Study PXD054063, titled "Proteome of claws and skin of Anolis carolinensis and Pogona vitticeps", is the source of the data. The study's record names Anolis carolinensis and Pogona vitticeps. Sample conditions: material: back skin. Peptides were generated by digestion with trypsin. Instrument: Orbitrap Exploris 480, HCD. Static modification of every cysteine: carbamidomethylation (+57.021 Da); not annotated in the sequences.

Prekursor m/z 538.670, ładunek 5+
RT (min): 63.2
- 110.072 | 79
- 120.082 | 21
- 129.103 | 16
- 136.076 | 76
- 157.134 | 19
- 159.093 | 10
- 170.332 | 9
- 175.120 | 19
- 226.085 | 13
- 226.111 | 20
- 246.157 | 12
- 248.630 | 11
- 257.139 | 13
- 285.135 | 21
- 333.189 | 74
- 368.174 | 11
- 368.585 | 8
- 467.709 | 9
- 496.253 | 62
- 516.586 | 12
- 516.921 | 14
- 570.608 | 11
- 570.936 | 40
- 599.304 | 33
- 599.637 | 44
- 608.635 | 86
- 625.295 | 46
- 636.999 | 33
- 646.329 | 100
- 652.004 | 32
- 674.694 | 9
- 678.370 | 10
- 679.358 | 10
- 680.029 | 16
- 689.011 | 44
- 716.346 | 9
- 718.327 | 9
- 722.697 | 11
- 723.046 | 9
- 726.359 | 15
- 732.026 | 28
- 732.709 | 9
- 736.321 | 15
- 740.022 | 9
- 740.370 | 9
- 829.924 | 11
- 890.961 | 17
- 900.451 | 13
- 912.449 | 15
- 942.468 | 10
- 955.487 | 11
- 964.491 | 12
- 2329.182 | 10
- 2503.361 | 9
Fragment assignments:
ion	m/z
y1 +R	175.120
y2 +A	246.157
y3 +S	333.189
y4 +Y	496.253
y4^2	248.630
y5 +E	625.295
b2 +HF	285.135
b7^2	467.709
b12^3	516.586
b13^3 +Y	570.936
b14^2 +L	912.449
b14^3	608.635
b15^3 +L	646.329
b16^3 +Q	689.011
b17^3 +E	732.026
y6-18^2	368.174
a2	257.139
imm. H	110.072
imm. F	120.082
imm. Y	136.076
b12^3 iso1	516.921
Call: HFDQSYRNIETRYLLQEYSAR
How sure: very strong, 99%
PTMs: none | Theoretical neutral mass: 2688.3045 Da | Explained intensity: 62% | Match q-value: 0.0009 | Organism: Pogona vitticeps | Neutral mass: 2688.314 Da | Order taken from the database: H1-F2, D3-R7, N8-R12